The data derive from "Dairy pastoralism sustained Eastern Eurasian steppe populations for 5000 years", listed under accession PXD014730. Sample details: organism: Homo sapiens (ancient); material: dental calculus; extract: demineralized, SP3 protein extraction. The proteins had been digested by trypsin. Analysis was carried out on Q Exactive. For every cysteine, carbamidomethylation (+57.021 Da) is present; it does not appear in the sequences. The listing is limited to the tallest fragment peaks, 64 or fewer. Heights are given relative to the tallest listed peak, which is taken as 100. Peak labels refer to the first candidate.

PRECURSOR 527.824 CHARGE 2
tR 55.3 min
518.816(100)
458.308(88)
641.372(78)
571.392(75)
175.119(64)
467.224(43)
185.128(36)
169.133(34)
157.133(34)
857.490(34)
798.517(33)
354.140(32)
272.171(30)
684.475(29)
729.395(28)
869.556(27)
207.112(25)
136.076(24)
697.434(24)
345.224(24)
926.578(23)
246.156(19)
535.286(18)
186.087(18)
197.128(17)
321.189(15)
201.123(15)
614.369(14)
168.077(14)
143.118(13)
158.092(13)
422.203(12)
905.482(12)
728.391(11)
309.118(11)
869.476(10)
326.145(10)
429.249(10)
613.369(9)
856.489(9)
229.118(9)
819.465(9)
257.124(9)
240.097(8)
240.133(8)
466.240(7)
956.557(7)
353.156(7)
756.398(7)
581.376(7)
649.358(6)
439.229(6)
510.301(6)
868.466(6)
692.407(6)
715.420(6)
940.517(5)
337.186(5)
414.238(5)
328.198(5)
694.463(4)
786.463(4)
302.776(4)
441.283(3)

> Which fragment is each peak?
518.816 -> prec-H2O++, 458.308 -> y(4), 571.392 -> y(5), 175.119 -> y(1), 467.224 -> b(5)-NH3, 798.517 -> y(7), 354.140 -> b(4)-NH3, 684.475 -> y(6), 869.556 -> y(8), 345.224 -> y(3), 926.578 -> y(9), 246.156 -> y(2), 186.087 -> b(2), 168.077 -> b(2)-H2O, 158.092 -> a(2), 257.124 -> b(3), 240.097 -> b(3)-NH3, 466.240 -> b(5)-H2O, 353.156 -> b(4)-H2O, 692.407 -> b(7)-H2O, 328.198 -> y(3)-NH3, 441.283 -> y(4)-NH3

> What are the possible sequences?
{"QGANLILVAR": "99%"}